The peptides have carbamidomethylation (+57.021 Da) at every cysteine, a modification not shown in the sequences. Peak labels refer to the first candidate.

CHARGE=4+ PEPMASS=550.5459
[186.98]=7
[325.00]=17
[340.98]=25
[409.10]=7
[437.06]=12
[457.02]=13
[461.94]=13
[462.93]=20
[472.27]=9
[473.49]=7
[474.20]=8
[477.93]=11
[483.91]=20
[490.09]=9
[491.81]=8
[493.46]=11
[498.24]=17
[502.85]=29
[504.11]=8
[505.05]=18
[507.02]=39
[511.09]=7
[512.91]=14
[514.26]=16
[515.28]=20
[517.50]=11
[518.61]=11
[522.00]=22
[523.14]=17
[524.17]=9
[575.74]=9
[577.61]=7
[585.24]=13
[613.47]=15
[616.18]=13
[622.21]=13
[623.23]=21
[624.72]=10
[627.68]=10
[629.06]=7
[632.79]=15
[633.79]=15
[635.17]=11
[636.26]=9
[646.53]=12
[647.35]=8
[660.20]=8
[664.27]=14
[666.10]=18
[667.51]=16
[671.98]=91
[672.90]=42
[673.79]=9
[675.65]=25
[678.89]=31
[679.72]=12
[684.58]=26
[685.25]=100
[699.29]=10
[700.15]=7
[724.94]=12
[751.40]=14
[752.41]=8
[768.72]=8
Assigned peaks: 664.27: y6 | 751.40: y7 +S | 671.98: y18+++ | 186.98: b2 +DA | 724.94: b13++ | 768.72: b14++ +S | 752.41: y7 iso1
Rank 1: DANESHKPKKISLSSKSTLE
P(correct): 99%
PTMs: none
Bond coverage: 3 of 19
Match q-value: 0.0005
Protein match: Probable ubiquitin carboxyl-terminal hydrolase 12 (ubp12, O60079)

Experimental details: Organism(s): Schizosaccharomyces pombe OY26. Cells lysed in RIPA with protease inhibitors, short in-gel run on 4-12% Bis-Tris gel, reduction/alkylation, in-gel digestion (AspN or GluC, 16 h), C18 StageTip desalting; nanoLC C18 110 min gradient, Orbitrap Elite, top-20 CID in ion trap. The sample: strain: oy26; material: whole cell lysate; extract: in-gel digest with AspN. Digestion protease: Asp-N. For these measurements the instrument was LTQ Orbitrap Elite and fragmentation was done by CID. Fragments were measured at unit resolution, so match them within 0.5 m/z.